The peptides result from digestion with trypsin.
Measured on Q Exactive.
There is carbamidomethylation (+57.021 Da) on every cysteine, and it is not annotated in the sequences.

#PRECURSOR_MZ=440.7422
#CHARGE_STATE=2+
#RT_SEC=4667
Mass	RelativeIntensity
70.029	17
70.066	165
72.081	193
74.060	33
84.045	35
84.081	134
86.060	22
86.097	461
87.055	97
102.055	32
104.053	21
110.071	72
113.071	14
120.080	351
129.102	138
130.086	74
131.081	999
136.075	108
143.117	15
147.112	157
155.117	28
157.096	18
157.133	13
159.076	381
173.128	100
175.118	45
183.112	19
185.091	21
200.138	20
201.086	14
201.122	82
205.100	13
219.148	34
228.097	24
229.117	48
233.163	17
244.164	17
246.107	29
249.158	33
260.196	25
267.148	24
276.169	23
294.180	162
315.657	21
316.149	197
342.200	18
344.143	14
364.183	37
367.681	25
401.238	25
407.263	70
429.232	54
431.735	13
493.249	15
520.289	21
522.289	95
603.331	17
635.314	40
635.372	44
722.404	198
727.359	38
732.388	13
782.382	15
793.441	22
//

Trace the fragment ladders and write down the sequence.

For precursor m/z 440.7422 and charge 2+: neutral mass 879.470 Da.

y ions read from the C-terminal end; the starting point is water plus a proton (19.018):
y1 147.112: +128.094 = K
y2 294.180: +147.068 = F
y3 407.263: +113.083 = L/I
y4 522.289: +115.026 = D
y5 635.372: +113.083 = L/I
y6 722.404: +87.032 = S
y7 793.441: +71.037 = A
How far from the last y ion to MH+? 87.04 = S

b ladder from the N-terminus, baseline proton = 1.007:
b2 159.076: +158.069 = tentatively A + S, or G + T, order unknown
b3 246.107: +87.031 = S

Sequence matched: SASLDLFK (theoretical mass 879.470 Da). The steps do not tell L from I, so the letters chosen there are not shown by the ladders.

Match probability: 0.99
Identified fragments:
m/z 84.081: Imm-K-NH3
m/z 86.097: Imm-L/I
m/z 120.080: Imm-F
m/z 129.102: y1-H2O+
m/z 130.086: y1-NH3+
m/z 131.081: a2+
m/z 147.112: y1+
m/z 159.076: b2+
m/z 173.128: int(SL-CO)
m/z 183.112: int(SL-H2O)
m/z 201.122: int(SL)
m/z 228.097: b3-H2O+
m/z 229.117: int(LD)
m/z 246.107: b3+
m/z 276.169: y2-H2O+
m/z 294.180: y2+
m/z 316.149: int(SLD)
m/z 342.200: int(LDL)
m/z 407.263: y3+
m/z 429.232: int(SLDL)
m/z 431.735: p-H2O++
m/z 522.289: y4+
m/z 635.372: y5+
m/z 722.404: y6+
m/z 793.441: y7+